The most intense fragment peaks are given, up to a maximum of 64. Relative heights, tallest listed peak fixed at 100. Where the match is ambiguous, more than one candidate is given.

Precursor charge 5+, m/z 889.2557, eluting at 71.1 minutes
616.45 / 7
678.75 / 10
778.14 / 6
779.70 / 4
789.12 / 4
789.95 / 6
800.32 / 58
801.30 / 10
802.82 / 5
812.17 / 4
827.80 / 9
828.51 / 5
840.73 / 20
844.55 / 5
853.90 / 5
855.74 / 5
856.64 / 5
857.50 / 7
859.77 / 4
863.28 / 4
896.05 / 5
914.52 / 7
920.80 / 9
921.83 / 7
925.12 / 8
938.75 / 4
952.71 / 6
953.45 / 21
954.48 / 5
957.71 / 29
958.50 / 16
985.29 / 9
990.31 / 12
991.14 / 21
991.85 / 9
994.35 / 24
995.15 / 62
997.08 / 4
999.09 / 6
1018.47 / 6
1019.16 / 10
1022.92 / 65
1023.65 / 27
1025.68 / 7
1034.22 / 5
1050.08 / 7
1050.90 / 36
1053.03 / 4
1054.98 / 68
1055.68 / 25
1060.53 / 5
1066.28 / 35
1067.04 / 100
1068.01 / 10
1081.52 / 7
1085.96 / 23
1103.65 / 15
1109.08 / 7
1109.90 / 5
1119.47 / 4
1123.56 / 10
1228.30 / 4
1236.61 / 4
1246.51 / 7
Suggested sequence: NLQLFMENKQPEDDLFDRLNTGILNKHLQDLMEGLTAK (prob. 90%)
Mods: none; Precursor error: +0.3 ppm; Explained intensity: 11%; Bonds covered: 6 of 37; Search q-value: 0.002; Protein match: DNA topoisomerase 1 (TOP1, P11387); Position in protein: 550-587; Order not shown by the fragments: N1-F5, M6-N8, K9-Q10, P11-E12, D13-F16, D17-N20, T21-K38
Interpreted peaks: {"y18++": 991.85, "y22+++": 827.80, "y26+++": 991.14, "y28+++": 1066.28, "b5": 616.45, "b8": 990.31, "b10": 1246.51, "y8-H2O": 844.55}

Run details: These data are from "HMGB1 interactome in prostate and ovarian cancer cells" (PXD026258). Derived from Homo sapiens. Sample details: material: cancer cells. The protease used was trypsin. Instrument = LTQ Orbitrap Velos; fragmentation = CID. Fragments were measured at unit resolution, so match them within 0.5 m/z.